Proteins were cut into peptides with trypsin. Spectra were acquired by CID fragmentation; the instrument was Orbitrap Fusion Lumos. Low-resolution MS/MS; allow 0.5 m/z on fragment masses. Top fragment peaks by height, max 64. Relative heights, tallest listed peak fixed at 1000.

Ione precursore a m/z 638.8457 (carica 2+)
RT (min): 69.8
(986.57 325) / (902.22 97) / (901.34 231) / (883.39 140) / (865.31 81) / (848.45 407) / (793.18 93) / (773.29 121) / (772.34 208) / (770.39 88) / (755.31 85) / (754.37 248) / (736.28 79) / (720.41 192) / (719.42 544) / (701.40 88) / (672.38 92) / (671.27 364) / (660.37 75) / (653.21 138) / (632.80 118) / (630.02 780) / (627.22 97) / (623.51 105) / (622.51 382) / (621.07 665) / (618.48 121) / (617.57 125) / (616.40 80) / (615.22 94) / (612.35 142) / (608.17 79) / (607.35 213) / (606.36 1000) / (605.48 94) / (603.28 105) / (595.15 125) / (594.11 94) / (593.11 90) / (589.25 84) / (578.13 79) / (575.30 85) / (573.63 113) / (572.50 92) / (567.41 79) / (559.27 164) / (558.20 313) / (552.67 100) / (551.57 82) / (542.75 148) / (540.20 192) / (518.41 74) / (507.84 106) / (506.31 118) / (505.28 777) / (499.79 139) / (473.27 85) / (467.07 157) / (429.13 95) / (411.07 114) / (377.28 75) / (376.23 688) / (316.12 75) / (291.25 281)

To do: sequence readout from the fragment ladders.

Converting the precursor at m/z 638.8457 (2+) to neutral mass gives 1275.677 Da.

y series, read from the C-terminus, beginning at water plus a proton (19.018):
y1 376.23: +357.21 = K(+229.16)
y2 505.28: +129.05 = E
y3 606.36: +101.08 = T
y4 719.42: +113.06 = L/I
y5 848.45: +129.03 = E
Last y ion to whole peptide (MH+): 428.23 = a gap that could be A + K(+229.16)

From a start of one proton (1.007), the b ions read from the N-terminal end:
b ion 316.12: +315.11 = a gap that could be E + W
b ion 429.13: +113.01 = L/I
b ion 558.20: +129.07 = E
b ion 671.27: +113.07 = L/I
b ion 772.34: +101.07 = T
b ion 901.34: +129.00 = E
Step from the final b ion to the whole peptide (MH+ - H2O): 357.33 = K(+229.16)

Sequence with mass gaps: <315.11>LELTEK[TMT6plex]. Each L may be isoleucine.

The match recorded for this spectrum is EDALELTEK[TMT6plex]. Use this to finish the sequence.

315.11 Da is EDA, whose residues add up to 315.107.
Peptide mass: 1275.676 Da (calculated).

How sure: 0.99
Fragment annotation:
606.36 y3
630.02 prec-H2O++
505.28 y2
376.23 y1
719.42 y4
848.45 y5
671.27 b6
558.20 b5
754.37 b7-H2O
901.34 b8
607.35 y3 13C
772.34 b7
720.41 y4 13C
540.20 b5-H2O
883.39 b8-H2O
653.21 b6-H2O
773.29 b7 13C
506.31 y2 13C
411.07 b4-H2O
902.22 b8 13C
429.13 b4
672.38 b6 13C
701.40 y4-H2O
755.31 b7-H2O 13C
316.12 b3
377.28 y1 13C